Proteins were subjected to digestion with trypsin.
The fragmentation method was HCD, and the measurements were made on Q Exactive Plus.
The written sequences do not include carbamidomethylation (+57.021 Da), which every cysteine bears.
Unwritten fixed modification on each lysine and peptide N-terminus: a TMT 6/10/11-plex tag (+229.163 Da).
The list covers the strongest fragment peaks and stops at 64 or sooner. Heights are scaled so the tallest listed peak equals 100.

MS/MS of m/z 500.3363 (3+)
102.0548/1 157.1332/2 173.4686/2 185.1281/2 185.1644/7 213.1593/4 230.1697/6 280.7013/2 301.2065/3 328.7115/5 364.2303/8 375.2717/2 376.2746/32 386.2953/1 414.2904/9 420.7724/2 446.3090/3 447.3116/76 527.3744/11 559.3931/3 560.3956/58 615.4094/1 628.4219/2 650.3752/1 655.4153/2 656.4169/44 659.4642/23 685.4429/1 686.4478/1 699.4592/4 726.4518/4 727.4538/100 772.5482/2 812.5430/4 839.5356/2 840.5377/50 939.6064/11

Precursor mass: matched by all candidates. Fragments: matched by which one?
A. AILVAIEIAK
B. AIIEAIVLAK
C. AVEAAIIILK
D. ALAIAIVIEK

Answer: B
Matched b and y ions per candidate: 8 for A, 13 for B, 2 for C and 3 for D.

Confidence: almost certain
Fragment assignments: imm(E) 102.0548 | internal AI-CO 157.1332 | internal AI 185.1281 | internal IV-CO 185.1644 | internal IV 213.1593 | tag ion 230.1697 | y3^2 280.7013 | b1 301.2065 | y1 376.2746 | a2 386.2953 | b2 414.2904 | y2 447.3116 | b3 527.3744 | y3 560.3956 | a4 628.4219 | b4 656.4169 | y4 659.4642 | a5 699.4592 | b5 727.4538 | y5 772.5482 | a6 812.5430 | b6 840.5377 | b7 939.6064